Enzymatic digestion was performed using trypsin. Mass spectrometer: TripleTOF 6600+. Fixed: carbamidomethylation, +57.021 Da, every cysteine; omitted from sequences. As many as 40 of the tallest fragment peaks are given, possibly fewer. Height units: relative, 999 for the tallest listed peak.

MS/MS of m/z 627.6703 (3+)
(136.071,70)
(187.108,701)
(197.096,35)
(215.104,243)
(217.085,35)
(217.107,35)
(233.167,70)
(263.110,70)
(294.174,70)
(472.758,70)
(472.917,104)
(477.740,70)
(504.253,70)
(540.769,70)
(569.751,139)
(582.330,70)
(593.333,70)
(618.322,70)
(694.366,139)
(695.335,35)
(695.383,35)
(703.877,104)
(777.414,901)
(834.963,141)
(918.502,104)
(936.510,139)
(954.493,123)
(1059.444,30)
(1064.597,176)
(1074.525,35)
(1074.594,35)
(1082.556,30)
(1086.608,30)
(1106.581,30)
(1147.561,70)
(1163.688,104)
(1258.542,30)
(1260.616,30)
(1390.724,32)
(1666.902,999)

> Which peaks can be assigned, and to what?
mz,ion
593.333,y5
694.366,y6 +T
936.510,y8 +EI
1064.597,y9 +K
1163.688,y10 +V
582.330,y10^2
703.877,y12^2 +DQ
777.414,y13^2 +F
1666.902,y14 +I
215.104,b2 +DV
918.502,y8-18
197.096,b2-18
187.108,a2

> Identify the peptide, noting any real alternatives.
DVIFDQVKEITADLFK
Confidence: 99%

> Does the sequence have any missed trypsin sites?
1, C-terminal to K8.

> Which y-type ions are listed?
y5, y6, y8, y9, y10, y12, y13 and y14.